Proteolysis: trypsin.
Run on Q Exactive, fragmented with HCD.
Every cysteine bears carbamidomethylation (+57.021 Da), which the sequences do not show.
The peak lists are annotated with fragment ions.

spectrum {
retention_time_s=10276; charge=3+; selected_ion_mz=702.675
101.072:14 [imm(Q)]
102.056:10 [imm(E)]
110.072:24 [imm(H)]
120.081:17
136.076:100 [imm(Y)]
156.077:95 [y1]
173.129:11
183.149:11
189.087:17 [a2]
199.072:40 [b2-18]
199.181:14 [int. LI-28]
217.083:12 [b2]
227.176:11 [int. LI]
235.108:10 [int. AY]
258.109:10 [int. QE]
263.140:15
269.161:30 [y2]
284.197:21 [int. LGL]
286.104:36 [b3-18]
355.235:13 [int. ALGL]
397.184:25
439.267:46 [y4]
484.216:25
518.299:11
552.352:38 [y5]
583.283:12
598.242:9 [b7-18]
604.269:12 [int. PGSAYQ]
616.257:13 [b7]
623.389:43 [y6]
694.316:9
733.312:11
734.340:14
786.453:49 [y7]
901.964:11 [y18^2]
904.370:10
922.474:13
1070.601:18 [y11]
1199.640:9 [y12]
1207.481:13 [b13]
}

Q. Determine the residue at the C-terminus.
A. H (histidine).

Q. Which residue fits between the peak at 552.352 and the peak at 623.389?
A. The spacing comes out at 71.037. That corresponds to alanine (A), residue mass 71.037.

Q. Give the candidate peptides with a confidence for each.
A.
1) DTSPGSAYQEGGGLYALGLIH: 0.99

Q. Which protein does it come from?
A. 26S proteasome non-ATPase regulatory subunit 1 (PSMD1, Q5F418, Gallus gallus), residues 430 to 450; it is shared, with other genes numbering 6.